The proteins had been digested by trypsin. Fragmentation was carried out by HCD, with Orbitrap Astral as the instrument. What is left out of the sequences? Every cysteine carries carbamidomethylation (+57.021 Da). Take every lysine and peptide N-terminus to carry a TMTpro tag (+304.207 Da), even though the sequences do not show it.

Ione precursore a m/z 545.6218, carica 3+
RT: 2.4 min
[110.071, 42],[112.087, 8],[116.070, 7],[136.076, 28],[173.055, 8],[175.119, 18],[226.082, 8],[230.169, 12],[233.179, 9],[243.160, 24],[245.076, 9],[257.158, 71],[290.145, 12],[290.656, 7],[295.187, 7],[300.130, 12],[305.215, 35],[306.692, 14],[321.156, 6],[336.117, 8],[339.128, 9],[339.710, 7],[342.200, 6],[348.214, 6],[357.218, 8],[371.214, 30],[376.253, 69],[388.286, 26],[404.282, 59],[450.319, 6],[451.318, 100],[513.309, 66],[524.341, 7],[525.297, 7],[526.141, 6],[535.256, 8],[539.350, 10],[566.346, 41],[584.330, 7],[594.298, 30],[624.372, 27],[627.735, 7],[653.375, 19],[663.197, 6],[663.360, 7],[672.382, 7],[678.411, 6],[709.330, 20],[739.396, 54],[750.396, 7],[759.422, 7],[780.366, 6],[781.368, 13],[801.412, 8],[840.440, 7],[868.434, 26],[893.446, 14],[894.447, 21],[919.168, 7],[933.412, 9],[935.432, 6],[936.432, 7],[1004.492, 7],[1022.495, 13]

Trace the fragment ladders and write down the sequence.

The precursor is at m/z 545.6218, its charge is 3+, and its neutral mass is 1633.844 Da.

y-ion ladder, read starting at the C-terminus, from H2O plus a proton (19.018):
y1 451.318: +432.300 = K(+304.21)
y2 566.346: +115.028 = D
y3 653.375: +87.029 = S
End of the y ladder to MH+: 981.48 = an unread stretch

b ladder (N-terminus first), start = proton (1.007):
b1 404.282: +403.275 = V with the terminal +304.21
b3 624.372: +220.090 = perhaps G + Y (order unknown)
b4 739.396: +115.024 = D
b5 868.434: +129.038 = E

Between the cleavages of b 868.434 and y 653.375, by the precursor mass: 114.05 = N

Partial sequence: V<220.090>DENSDK.

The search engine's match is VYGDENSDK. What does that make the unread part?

YG accounts for the 220.090 gap (calc. 220.085).
The peptide's calculated mass is 1633.844 Da.

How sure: 99%
Peak labels:
451.318 y(1)
566.346 y(2)
653.375 y(3)
404.282 b(1)
624.372 b(3)
739.396 b(4)
868.434 b(5)
750.396 y(4)-NH3
539.350 a(2)
840.440 a(5)
336.117 YGD internal
136.076 imm Y
305.215 cleaved tag